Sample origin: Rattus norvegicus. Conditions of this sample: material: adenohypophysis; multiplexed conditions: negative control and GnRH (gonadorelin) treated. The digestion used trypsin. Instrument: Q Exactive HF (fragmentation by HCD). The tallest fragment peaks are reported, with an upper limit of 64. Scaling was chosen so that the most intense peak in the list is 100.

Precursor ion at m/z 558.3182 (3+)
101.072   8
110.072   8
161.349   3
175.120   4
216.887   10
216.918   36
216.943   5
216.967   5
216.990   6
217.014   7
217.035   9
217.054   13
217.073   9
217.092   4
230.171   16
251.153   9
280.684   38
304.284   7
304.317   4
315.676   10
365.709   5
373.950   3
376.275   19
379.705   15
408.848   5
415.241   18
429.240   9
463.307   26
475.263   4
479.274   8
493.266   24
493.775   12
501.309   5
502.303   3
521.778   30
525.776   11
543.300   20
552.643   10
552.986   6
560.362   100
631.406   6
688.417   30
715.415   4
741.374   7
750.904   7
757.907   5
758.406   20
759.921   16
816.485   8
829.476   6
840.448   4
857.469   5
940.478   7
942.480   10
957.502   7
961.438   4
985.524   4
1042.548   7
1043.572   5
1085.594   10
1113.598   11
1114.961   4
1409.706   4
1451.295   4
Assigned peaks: y3 (560.362); y3(2+) (280.684); y5 (688.417); b7(2+) (521.778); y2 (463.307); b6(2+) (493.266); b4 (758.406); y1 (376.275); intact tag (230.171); b4(2+) (379.705); b8 (1113.598); b3(2+) (315.676); precursor-17(3+) (552.643); a8 (1085.594); b5(2+) (429.240); b2(2+) (251.153); immonium Q (101.072); y6 (816.485); b7 (1042.548); b4-17 (741.374); a5 (829.476); y4 (631.406); b5 (857.469); b6 (985.524); b5-17 (840.448)
Potential peptides:
1. [+229.1629]-RDEQVQGAPSK[+229.1629]: 99%
Modified residues: a TMT 6/10/11-plex tag on the N-terminus and a TMT 6/10/11-plex tag on K11
Chemical formula: C65[13C]8H123N19[15N]2O23
Calculated mass: 1671.9310 Da
Bond coverage: 9 of 10
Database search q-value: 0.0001
Source protein: Neuroendocrine convertase 1 (Pcsk1, P28840)
Taxon: Rattus norvegicus
Precursor neutral mass: 1671.933 Da